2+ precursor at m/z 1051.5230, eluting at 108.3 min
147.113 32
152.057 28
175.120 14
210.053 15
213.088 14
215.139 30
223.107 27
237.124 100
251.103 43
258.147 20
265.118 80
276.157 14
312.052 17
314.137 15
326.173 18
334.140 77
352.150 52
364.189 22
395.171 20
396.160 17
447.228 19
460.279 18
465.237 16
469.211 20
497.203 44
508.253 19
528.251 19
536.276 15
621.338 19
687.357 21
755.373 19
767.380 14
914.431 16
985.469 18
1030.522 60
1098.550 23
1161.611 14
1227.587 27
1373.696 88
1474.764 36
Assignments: 147.113: y(1)+ +K | 276.157: y(2)+ +E | 460.279: y(4)+ +AL | 1161.611: y(9)+ | 1373.696: y(11)+ +PD | 687.357: y(11)++ | 1474.764: y(12)+ +T | 265.118: b(2)+ +TY | 352.150: b(3)+ +S | 258.147: y(2)-H2O+ | 1030.522: y(8)-H2O+ | 334.140: b(3)-H2O+ | 497.203: b(4)-H2O+ | 237.124: a(2)+ | 213.088: internal PD | 215.139: internal LT | 223.107: internal YS-CO | 251.103: internal YS | 314.137: internal TPD | 326.173: internal PDL | 364.189: internal SYL | 465.237: internal SYLT
Proposed peptides: {"TYSYLTPDLW[Oxidation]KEEALEK": "70%"}
Measured neutral mass: 2101.031 Da

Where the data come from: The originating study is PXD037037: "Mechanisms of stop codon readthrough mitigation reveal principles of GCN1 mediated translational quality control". The study covers Caenorhabditis elegans and Homo sapiens. Cleavage enzyme: trypsin. Recorded with HCD fragmentation (instrument: Q Exactive HF).